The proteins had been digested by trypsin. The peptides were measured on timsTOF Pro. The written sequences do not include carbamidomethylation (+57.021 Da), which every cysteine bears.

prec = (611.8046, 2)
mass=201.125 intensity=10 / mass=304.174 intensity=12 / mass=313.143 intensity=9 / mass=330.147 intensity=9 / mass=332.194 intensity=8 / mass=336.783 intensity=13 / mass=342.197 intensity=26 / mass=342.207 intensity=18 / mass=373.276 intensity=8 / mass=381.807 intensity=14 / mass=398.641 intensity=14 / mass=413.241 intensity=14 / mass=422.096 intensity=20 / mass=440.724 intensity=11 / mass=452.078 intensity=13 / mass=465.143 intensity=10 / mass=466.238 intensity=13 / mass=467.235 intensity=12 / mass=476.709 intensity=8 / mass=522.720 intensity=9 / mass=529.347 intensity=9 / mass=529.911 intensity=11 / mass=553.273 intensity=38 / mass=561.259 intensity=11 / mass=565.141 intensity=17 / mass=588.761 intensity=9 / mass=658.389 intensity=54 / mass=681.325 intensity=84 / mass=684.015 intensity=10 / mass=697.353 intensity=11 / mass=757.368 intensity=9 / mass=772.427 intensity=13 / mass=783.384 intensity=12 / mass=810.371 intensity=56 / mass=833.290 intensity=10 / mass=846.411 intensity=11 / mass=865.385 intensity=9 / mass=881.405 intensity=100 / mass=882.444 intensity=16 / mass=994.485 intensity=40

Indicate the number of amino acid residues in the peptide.
Length: 11 residues.

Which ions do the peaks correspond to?
m/z 201.125: a(2)
m/z 342.207: b(3)
m/z 413.241: b(4)
m/z 466.238: y(4)
m/z 553.273: y(5)
m/z 681.325: y(6)
m/z 757.368: b(7)
m/z 810.371: y(7)
m/z 881.405: y(8)
m/z 994.485: y(9)

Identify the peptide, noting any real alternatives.
DLLAEQSYAGR
Assignment confidence: 99%
Also possible: none